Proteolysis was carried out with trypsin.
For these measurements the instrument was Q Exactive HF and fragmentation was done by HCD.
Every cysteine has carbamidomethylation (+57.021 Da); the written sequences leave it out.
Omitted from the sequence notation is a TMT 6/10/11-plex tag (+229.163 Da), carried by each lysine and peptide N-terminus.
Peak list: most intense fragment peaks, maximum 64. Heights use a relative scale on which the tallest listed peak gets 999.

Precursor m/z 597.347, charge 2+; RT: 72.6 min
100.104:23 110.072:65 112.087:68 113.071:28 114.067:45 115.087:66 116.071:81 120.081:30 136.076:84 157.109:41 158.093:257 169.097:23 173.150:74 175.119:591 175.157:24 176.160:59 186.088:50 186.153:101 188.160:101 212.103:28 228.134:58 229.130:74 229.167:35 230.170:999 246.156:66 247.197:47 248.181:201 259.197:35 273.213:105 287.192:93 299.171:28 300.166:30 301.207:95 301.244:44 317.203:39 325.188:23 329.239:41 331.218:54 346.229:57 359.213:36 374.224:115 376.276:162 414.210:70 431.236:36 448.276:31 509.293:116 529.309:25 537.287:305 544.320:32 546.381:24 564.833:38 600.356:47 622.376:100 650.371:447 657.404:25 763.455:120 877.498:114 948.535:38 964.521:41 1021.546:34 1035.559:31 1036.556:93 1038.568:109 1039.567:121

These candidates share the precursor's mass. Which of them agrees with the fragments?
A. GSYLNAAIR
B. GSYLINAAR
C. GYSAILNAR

Candidate B. Matched b and y ion counts: 7 for A, 12 for B and 6 for C.

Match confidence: almost certain
Labelled peaks: 175.119 is y1 | 246.156 is y2 | 431.236 is y4 | 544.320 is y5 | 657.404 is y6 | 287.192 is b1 | 374.224 is b2 | 537.287 is b3 | 650.371 is b4 | 763.455 is b5 | 877.498 is b6 | 948.535 is b7 | 157.109 is y1-H2O | 158.093 is y1-NH3 | 229.130 is y2-NH3 | 300.166 is y3-NH3 | 414.210 is y4-NH3 | 259.197 is a1 | 346.229 is a2 | 509.293 is a3 | 622.376 is a4 | 186.088 is int(NA) | 228.134 is int(IN) | 299.171 is int(INA) | 112.087 is imm R-NH3 | 136.076 is imm Y | 230.170 is whole tag